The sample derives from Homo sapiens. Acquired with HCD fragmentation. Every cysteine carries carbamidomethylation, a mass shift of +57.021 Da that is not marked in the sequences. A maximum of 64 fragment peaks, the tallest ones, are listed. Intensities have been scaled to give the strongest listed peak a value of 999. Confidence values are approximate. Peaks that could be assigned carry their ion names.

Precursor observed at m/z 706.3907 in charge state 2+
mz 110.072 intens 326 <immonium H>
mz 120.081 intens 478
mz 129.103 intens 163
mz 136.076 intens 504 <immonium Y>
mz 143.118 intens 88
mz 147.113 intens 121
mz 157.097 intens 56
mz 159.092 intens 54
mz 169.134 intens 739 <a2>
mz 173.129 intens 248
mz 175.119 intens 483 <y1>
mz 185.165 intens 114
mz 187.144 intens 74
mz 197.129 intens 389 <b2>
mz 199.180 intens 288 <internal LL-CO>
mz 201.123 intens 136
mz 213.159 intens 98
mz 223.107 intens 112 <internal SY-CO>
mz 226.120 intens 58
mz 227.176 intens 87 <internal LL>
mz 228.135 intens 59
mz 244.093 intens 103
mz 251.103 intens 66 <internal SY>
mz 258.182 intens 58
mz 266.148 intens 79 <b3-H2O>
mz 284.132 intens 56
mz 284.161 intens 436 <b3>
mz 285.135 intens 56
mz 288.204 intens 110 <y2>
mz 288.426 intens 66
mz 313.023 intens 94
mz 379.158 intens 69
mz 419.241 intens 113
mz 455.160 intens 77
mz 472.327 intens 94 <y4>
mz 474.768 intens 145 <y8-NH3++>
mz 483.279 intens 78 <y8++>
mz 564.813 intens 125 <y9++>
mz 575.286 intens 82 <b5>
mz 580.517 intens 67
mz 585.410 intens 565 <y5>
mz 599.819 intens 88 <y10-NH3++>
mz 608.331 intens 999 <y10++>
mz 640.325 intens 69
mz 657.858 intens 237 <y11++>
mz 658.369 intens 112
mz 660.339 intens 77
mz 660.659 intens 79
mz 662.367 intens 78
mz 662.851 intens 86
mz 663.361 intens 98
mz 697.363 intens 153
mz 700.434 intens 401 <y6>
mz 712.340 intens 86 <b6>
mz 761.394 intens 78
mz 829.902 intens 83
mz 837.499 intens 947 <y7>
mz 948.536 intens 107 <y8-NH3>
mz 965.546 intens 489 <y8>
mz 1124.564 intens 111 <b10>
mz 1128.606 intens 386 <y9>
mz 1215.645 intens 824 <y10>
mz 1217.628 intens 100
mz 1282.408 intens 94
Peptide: PVSYQHDLALLR
Certainty: very high, 99%
Alternative assignments: none
Elemental formula: C64H102N18O18
Calculated monoisotopic mass: 1410.7619 Da
Mass error: +3.5 ppm
Intensity explained: 72%
Backbone bonds with an ion: 10 of 11
From protein: Coagulation factor XII (F12, P00748)
Position in protein: 455-466
Precursor neutral mass: 1410.767 Da
Order taken from the database: A9-L10